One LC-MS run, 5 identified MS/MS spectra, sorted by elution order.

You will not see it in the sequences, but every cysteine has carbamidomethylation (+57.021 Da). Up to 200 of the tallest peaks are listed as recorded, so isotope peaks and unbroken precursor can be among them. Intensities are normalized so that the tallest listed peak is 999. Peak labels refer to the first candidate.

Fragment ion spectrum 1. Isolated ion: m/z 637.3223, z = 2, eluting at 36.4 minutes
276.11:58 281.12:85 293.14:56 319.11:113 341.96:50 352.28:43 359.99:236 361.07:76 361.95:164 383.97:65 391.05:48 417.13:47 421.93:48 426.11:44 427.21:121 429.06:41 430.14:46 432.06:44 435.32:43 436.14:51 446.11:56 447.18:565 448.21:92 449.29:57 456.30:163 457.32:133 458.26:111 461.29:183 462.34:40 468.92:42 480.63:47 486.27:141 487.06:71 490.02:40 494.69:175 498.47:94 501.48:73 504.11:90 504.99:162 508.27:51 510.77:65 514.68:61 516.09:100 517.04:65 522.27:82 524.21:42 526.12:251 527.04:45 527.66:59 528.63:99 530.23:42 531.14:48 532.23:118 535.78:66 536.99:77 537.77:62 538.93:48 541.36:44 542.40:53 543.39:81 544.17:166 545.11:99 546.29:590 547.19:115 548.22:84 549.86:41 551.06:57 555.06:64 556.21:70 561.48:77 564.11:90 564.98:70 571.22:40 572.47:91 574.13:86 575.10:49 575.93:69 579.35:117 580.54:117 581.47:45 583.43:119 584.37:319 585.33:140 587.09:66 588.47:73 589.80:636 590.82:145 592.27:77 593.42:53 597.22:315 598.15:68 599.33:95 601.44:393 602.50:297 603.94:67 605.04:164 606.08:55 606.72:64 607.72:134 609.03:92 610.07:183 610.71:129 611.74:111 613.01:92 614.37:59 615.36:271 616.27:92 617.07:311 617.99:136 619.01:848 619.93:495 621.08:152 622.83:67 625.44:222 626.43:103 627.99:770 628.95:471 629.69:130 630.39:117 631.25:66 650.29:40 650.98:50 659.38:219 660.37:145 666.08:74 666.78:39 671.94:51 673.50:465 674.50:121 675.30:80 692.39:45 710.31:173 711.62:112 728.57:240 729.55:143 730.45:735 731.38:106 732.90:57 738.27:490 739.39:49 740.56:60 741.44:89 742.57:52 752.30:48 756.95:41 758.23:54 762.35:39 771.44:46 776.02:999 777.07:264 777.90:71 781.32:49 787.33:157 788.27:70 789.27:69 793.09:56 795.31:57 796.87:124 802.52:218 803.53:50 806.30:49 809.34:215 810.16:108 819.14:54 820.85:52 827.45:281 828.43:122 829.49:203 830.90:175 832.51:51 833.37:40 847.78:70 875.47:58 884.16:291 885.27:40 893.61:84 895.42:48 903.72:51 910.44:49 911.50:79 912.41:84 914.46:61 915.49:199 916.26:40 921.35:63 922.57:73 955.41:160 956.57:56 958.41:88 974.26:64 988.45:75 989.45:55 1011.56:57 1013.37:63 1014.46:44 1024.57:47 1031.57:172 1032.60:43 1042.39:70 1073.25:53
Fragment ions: 319.11 y3; 427.21 b4-H2O; 447.18 y4; 448.21 y4 13C; 544.17 b5; 546.29 y5; 547.19 y5 13C; 615.36 b6; 616.27 b6 13C; 627.99 precursor-H2O++; 659.38 y6; 710.31 b7-H2O; 730.45 y7; 731.38 y7 13C; 827.45 b8; 828.43 b8 13C; 829.49 y8; 955.41 b9; 956.57 b9 13C
Candidate sequences:
- EGEEVALVQSGR [very high]
Modified residues: none
Theoretical neutral mass: 1272.6310 Da
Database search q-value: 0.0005
Order not fixed by the main ion series: E1-E4, S10-R12

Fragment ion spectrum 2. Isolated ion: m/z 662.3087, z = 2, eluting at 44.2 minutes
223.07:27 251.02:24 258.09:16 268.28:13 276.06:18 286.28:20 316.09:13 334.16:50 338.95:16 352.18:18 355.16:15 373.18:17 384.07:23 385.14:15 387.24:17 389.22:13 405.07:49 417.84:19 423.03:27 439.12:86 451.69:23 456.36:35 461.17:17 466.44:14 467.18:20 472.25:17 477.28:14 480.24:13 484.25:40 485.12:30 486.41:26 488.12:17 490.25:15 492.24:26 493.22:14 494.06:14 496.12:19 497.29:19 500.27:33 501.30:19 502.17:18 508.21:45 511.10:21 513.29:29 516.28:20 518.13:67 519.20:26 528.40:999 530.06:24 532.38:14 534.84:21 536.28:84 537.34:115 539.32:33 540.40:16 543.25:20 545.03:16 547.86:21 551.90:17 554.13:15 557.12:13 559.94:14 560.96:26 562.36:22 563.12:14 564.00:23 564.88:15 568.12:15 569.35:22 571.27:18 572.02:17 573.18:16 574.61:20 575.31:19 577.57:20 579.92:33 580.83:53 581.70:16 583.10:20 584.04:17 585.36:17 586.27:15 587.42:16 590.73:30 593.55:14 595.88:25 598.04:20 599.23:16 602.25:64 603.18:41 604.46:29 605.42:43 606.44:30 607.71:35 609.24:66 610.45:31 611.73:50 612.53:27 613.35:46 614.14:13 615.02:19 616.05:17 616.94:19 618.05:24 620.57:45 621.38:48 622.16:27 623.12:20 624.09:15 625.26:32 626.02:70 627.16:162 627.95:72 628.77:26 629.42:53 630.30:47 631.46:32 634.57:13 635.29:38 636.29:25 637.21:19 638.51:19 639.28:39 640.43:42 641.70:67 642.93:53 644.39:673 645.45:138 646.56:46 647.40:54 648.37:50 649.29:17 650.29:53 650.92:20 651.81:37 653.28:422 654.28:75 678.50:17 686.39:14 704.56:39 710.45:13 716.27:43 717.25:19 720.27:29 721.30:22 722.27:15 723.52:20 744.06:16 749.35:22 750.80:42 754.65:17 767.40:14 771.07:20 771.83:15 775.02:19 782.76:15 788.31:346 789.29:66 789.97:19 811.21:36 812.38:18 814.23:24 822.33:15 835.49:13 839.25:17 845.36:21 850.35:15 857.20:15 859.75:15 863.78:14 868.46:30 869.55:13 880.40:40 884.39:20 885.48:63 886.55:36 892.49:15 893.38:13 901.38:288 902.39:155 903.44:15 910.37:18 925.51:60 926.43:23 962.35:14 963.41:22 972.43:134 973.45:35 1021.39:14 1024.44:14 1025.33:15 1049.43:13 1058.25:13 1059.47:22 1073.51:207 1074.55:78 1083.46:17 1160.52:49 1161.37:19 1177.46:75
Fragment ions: 223.07 a2; 251.02 b2; 334.16 b3-H2O; 405.07 b4-H2O; 439.12 y3; 528.40 y9-H2O++; 536.28 b5; 537.34 y9++; 602.25 y4; 653.28 precursor-H2O++; 788.31 y6; 789.29 y6 13C; 901.38 y7; 902.39 y7 13C; 972.43 y8; 973.45 y8 13C; 1073.51 y9; 1074.55 y9 13C; 1160.52 y10; 1161.37 y10 13C; 1177.46 b10
Candidate sequences:
- YSTALEGYYEK [very high]
Modified residues: none
Theoretical neutral mass: 1322.6030 Da
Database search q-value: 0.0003
Order not fixed by the main ion series: E6-G7, Y9-E10

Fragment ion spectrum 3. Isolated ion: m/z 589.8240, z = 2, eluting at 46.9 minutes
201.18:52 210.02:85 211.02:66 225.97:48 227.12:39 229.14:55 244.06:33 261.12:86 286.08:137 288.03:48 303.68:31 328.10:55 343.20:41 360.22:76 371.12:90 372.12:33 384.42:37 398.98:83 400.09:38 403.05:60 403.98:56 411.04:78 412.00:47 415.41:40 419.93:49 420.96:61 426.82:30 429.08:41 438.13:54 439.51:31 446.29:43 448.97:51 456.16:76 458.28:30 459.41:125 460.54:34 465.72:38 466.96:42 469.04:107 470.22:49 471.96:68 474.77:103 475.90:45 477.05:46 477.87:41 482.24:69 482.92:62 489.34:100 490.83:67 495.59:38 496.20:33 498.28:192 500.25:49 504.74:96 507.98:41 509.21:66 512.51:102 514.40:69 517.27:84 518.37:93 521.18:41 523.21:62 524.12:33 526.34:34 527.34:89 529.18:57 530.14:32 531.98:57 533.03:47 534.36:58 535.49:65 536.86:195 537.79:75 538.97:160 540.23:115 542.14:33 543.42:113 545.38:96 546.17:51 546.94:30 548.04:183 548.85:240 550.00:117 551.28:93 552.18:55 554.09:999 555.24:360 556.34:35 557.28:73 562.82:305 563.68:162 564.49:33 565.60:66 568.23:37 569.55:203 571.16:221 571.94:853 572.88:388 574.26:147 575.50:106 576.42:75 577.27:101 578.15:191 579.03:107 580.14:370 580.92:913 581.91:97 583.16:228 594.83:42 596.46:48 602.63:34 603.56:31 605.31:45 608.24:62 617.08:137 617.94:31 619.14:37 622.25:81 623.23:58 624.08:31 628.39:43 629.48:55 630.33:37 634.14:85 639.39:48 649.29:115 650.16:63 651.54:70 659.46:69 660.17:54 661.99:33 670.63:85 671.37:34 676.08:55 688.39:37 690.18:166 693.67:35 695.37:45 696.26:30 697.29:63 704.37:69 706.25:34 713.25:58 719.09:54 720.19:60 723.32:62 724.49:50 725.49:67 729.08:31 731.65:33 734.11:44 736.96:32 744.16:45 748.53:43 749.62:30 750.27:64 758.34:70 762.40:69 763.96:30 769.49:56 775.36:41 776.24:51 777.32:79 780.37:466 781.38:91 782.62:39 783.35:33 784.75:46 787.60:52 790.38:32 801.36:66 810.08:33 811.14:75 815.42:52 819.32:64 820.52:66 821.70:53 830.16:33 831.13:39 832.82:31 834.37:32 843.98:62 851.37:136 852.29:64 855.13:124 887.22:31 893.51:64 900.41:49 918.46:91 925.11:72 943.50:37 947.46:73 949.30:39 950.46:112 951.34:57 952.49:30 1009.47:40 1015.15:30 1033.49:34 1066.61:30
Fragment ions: 261.12 y2; 286.08 b3; 360.22 y3; 371.12 a4; 456.16 b5; 459.41 y4; 460.54 y4 13C; 504.74 y9++; 557.28 b6; 580.92 precursor-H2O++; 622.25 y5; 780.37 y7; 781.38 y7 13C; 893.51 y8; 918.46 b9
Candidate sequences:
- LGDLGTYVVNK [very high]
Modified residues: none
Theoretical neutral mass: 1177.6343 Da
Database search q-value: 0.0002
Order not fixed by the main ion series: L1-G2, N10-K11

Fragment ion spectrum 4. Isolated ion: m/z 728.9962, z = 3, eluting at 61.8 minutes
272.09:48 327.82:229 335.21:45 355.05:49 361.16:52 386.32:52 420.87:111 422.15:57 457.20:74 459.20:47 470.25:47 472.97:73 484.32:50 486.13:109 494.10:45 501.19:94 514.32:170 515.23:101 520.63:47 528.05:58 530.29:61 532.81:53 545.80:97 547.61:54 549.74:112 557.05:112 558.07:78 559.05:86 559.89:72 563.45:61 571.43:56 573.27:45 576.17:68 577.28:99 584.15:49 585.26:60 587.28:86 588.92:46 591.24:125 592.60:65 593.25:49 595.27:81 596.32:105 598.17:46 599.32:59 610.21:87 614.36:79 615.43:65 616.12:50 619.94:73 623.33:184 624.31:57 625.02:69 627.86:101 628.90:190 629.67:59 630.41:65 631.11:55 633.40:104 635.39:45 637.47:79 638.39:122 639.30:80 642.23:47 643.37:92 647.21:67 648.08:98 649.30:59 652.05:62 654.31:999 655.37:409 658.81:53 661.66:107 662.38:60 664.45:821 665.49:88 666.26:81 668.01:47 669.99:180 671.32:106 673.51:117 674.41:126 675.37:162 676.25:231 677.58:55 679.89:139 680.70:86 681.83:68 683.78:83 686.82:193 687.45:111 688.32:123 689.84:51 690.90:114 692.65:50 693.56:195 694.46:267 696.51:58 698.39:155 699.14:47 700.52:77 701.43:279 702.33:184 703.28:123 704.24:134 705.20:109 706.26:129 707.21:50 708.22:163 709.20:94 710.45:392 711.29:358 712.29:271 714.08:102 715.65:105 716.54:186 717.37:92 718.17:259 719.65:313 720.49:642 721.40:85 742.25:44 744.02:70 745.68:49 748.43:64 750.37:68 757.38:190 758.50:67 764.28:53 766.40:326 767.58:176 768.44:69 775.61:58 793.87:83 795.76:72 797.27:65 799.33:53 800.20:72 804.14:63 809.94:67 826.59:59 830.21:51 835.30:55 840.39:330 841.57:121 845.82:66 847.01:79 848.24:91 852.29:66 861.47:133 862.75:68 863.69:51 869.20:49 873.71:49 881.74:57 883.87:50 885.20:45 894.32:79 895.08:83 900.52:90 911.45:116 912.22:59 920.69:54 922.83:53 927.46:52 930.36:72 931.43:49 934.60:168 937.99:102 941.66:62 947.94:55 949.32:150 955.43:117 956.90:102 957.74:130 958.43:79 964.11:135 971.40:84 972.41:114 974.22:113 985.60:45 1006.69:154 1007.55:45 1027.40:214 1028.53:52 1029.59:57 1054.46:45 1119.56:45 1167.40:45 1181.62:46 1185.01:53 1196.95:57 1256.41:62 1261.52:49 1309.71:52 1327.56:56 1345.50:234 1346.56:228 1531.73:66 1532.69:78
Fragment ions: 272.09 y2; 327.82 y6++; 386.32 y3; 420.87 y7++; 559.05 b10++; 587.28 b11++; 654.31 y6; 655.37 y6 13C; 664.45 b13-H2O++; 673.51 b13++; 698.39 b6; 766.40 b14++; 799.33 b7; 840.39 y7; 841.57 y7 13C; 900.52 b17++; 911.45 y8; 957.74 b18++; 1345.50 b13; 1346.56 b13 13C; 1531.73 b14; 1532.69 b14 13C
Candidate sequences:
- VPEEGWTMADGTAWPGNNPR [high]
Modified residues: none
Theoretical neutral mass: 2183.9695 Da
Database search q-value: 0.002
Order not fixed by the main ion series: V1-W6, M8-D10, P15-N17, P19-R20

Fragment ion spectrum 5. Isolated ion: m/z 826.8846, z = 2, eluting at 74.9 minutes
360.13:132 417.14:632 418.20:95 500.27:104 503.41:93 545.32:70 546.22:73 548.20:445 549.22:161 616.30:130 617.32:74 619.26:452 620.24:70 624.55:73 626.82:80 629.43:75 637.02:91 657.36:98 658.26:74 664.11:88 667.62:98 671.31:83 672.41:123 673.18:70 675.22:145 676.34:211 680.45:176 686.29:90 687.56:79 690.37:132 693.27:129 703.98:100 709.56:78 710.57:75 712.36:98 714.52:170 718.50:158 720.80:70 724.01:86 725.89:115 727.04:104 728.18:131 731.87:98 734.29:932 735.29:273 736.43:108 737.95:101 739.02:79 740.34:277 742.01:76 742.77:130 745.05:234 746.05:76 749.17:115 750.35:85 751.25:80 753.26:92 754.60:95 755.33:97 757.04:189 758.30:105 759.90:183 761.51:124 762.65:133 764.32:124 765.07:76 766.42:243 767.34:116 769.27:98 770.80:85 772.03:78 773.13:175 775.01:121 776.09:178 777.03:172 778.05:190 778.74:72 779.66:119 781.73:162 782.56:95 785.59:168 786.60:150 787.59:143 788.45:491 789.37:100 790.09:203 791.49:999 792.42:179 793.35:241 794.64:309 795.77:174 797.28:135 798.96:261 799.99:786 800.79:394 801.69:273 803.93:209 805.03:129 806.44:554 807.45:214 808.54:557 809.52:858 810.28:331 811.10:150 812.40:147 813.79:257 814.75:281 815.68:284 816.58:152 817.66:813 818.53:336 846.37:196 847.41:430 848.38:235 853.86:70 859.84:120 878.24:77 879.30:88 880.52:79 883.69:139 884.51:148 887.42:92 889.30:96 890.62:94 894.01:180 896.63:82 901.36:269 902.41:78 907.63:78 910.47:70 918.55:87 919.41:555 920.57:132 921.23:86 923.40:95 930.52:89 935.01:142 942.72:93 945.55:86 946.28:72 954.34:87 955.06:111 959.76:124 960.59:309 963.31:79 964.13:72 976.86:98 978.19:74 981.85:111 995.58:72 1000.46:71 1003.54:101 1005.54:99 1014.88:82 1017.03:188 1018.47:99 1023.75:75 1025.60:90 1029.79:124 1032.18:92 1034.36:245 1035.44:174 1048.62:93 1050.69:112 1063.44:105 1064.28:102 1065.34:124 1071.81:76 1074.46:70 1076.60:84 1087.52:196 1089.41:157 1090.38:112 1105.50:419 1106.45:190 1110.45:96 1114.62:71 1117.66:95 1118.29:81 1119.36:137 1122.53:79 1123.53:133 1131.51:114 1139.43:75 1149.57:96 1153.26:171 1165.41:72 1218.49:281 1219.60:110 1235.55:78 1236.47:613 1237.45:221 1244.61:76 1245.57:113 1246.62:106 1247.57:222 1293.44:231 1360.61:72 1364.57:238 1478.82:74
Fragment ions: 360.13 y3; 417.14 y4 or b4-H2O; 545.32 y10++; 546.22 b5-H2O; 548.20 y5; 549.22 y5 13C; 619.26 y6; 620.24 y6 13C; 675.22 b6-H2O; 693.27 b6; 734.29 y7; 735.29 y7 13C; 806.44 b7; 807.45 b7 13C; 817.66 precursor-H2O++; 847.41 y8; 848.38 y8 13C; 901.36 b8-H2O; 902.41 b8-H2O 13C; 919.41 b8; 920.57 b8 13C; 960.59 y9; 1034.36 b9; 1035.44 b9 13C; 1089.41 y10; 1090.38 y10 13C; 1105.50 b10; 1106.45 b10 13C; 1218.49 y11 or b11-H2O; 1236.47 b11; 1237.45 b11 13C; 1293.44 b12; 1364.57 b13
Candidate sequences:
- SFEAEELLDAMGANR [very high]
Modified residues: none
Theoretical neutral mass: 1651.7512 Da
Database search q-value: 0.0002
Order not fixed by the main ion series: S1-E5, N14-R15

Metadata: The peptides result from digestion with trypsin. For these spectra the fragmentation method was CID. Fragment masses are of low resolution, good to about 0.5 m/z.